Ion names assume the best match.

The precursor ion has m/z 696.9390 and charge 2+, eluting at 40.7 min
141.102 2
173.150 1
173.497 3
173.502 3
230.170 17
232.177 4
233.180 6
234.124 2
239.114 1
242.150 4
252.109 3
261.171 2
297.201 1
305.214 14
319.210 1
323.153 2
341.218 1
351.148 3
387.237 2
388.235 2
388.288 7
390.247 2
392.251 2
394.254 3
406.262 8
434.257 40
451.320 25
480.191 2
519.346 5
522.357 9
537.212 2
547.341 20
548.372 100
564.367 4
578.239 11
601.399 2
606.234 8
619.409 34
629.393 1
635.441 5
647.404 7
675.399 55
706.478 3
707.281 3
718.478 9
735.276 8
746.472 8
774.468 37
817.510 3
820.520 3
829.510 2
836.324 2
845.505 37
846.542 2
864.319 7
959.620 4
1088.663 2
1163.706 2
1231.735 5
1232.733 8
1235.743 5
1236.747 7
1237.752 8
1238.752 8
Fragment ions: y1 +K[+304.2071] 451.32 | y2 +P 548.37 | y3 +A 619.41 | y4 +V 718.48 | y5 +Q 846.54 | y6 +L 959.62 | b1 +[+304.2071]-E 434.26 | b2 +L 547.34 | b3 +Q 675.40 | b4 +V 774.47 | b5 +A 845.51 | y3-H2O 601.40 | y5-NH3 829.51 | a1 406.26 | a2 519.35 | a3 647.40 | a4 746.47 | a5 817.51 | int LQ 242.15 | int LQV 341.22 | whole tag 305.21
Peptide call: [+304.2071]-ELQVAPK[+304.2071] - 99%
Monoisotopic mass: 1391.8633 Da
Bond coverage: 6 of 6
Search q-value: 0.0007
Protein: Synaptotagmin-5 (Syt5, P47861)
Organism: Rattus norvegicus

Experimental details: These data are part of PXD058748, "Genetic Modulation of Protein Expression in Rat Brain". In terms of species, the sample is from Rattus norvegicus. Sample conditions: material: whole brain. Proteolysis: trypsin. Fragment spectra were generated by HCD and measured on Orbitrap Fusion.